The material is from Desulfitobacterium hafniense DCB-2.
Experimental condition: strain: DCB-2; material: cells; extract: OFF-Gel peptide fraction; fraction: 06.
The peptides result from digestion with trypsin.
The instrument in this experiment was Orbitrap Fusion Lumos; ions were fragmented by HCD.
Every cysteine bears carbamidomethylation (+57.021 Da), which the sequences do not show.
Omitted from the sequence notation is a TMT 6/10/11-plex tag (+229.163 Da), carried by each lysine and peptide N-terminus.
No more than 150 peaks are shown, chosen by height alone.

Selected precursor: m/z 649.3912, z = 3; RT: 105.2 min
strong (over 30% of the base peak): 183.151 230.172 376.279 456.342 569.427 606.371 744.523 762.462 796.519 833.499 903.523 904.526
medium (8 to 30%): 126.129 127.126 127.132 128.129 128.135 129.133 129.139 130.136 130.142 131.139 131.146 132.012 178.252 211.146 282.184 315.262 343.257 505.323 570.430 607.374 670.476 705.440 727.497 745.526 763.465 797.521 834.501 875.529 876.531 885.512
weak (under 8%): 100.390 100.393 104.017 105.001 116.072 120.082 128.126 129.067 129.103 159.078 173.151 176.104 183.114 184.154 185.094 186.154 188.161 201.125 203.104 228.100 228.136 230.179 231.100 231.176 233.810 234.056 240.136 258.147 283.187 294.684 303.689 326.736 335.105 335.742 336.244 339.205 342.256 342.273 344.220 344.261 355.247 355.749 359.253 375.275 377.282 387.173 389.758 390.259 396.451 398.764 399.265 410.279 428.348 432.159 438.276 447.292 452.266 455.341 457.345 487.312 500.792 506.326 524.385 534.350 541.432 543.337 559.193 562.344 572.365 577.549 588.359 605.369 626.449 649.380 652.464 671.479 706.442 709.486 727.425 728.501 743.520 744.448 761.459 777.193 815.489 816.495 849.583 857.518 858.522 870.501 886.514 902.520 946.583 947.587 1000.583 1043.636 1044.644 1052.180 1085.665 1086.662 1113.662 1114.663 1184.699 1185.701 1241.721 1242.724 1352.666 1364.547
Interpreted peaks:
606.371  y3+
762.462  y5+
569.427  b3+
376.279  y1+
456.342  b2+
230.172  intact tag
833.499  y6+
505.323  y2+
343.257  b1+
670.476  b4+
727.497  b5+
127.132  reporter ion
763.465  y5+ 13C
127.126  reporter ion
130.136  reporter ion
128.129  reporter ion
131.139  reporter ion
607.374  y3+ 13C
130.142  reporter ion
131.146  reporter ion
705.440  y4+
129.133  reporter ion
129.139  reporter ion
128.135  reporter ion
126.129  reporter ion
834.501  y6+ 13C
570.430  b3+ 13C
315.262  a1+
506.326  y2+ 13C
709.486  b5-H2O+
671.479  b4+ 13C
728.501  b5+ 13C
377.282  y1+ 13C
457.345  b2+ 13C
1242.724  b10+ 13C
706.442  y4+ 13C
1113.662  b8+
1241.721  b10+
541.432  a3+
946.583  y7+
428.348  a2+
815.489  y6-H2O+
203.104  int(TE-CO)
303.689  y3++
1114.663  b8+ 13C
744.448  y5-H2O+
258.147  int(GVT)
1184.699  b9+
487.312  y2-H2O+
1085.665  a8+
344.261  b1+ 13C
588.359  y3-H2O+
1185.701  b9+ 13C
1086.662  a8+ 13C
228.136  int(AGV)
201.125  int(VT)
344.220  y4-H2O++
816.495  y6-H2O+ 13C
359.253  y1-NH3+
387.173  int(CP[Oxidation]L)
652.464  b4-H2O+
231.100  int(TE)
294.684  y3-H2O++
947.587  y7+ 13C
1000.583  b7+
183.114  int(VT-H2O)
240.136  int(GVT-H2O)
231.176  intact tag 13C
159.078  int(TG)
128.126  reporter ion
129.067  int(AG)
432.159  int(TGCP[Oxidation])
Proposed peptide: ILITGCP[Oxidation]LAGVTEK [65%]
Precursor neutral mass: 1945.152 Da